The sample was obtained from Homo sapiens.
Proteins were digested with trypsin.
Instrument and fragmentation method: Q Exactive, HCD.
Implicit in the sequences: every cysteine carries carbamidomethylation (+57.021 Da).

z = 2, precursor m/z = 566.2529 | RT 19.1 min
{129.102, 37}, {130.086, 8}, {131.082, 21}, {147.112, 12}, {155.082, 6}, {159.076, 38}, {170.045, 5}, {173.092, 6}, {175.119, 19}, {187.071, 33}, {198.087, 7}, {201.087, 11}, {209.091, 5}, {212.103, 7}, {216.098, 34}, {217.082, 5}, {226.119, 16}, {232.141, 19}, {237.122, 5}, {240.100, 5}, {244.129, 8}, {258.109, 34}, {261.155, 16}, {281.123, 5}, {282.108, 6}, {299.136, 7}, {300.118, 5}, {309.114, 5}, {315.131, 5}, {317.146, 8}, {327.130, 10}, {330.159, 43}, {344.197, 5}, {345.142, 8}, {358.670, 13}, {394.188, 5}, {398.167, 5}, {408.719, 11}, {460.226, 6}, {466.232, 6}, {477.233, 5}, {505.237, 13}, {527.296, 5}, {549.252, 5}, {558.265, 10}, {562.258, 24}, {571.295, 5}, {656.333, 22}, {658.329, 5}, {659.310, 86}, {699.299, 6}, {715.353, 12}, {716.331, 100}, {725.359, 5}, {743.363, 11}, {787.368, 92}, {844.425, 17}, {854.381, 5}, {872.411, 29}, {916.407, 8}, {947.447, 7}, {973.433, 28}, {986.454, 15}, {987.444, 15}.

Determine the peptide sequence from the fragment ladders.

In neutral form, the 2+ precursor at m/z 566.2529 has a mass of 1130.491 Da.

y series from the C-terminal end, starting value H2O + H+ (19.018):
y1 175.119: +156.101 = R
y2 232.141: +57.022 = G
y ion 505.237: +273.096 = a gap that fits C(+57.02) + L/I, or S + W (order open)
y ion 562.258: +57.021 = G
y ion 659.310: +97.052 = P
y ion 716.331: +57.021 = G
y ion 787.368: +71.037 = A
y ion 916.407: +129.039 = E
y ion 973.433: +57.026 = G
Intact peptide (MH+) less the final y ion: 158.07 = a gap that fits A + S, or G + T (order open)

Starting from a proton (1.007), the b series reads from the N-terminus:
b2 159.076: +158.069 = a gap that fits A + S, or G + T (order open)
b3 216.098: +57.022 = G
b4 345.142: +129.044 = E

Putting the steps together: {158.069}GEAGPG{273.096}GR. This is not a full sequence.

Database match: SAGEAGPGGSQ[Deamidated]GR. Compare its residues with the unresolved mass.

SA weighs 158.069, for the gap of 158.069.
GSQ[Deamidated] weighs 273.096, for the gap of 273.096.
Peptide mass: 1130.495 Da (calculated).

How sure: fairly high
Peak assignments:
ion	m/z
y8+	716.331
y9+	787.368
y7+	659.310
y7++	330.159
b2+	159.076
int AGE	258.109
b3+	216.098
int GE	187.071
y11+	973.433
y6+	562.258
a2+	131.082
y2+	232.141
y1+	175.119
int AGP	226.119
y5+	505.237
y8++	358.670
int EA	201.087
b4-H2O+	327.130
a4+	317.146
b4+	345.142
y10+	916.407
b3-H2O+	198.087
int GPG	212.103
int PGGS	299.136
int EA-CO	173.092
y8-NH3+	699.299
int GP	155.082
b5-H2O+	398.167
y9++	394.188
int SQ[Deamidated]	217.082
int GEAG	315.131
int AGE-H2O	240.100